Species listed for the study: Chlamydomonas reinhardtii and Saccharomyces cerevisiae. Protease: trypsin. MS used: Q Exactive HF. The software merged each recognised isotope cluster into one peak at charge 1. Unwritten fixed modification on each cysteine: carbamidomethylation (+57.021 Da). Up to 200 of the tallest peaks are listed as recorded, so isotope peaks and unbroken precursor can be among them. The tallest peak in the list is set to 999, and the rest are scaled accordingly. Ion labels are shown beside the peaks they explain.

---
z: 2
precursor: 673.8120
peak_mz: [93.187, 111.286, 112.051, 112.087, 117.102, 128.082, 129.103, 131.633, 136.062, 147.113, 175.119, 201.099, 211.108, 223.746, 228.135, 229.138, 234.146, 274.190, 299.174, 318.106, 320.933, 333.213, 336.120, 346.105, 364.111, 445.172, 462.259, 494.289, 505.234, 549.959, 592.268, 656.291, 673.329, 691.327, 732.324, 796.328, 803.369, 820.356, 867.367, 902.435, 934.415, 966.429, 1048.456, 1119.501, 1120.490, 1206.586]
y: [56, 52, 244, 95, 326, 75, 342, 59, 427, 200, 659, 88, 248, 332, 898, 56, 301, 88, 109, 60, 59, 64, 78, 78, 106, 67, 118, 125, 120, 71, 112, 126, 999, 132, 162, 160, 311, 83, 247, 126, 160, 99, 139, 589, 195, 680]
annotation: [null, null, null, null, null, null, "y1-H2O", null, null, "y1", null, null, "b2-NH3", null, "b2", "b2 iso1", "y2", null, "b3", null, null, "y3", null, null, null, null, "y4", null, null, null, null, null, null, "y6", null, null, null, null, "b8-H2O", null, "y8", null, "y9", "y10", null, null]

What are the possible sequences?
VQANNENDEVSK (prob. 99%)

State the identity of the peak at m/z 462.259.
Ion y4 is the peak at m/z 462.259: the last 4 residues (EVSK), charge 1+.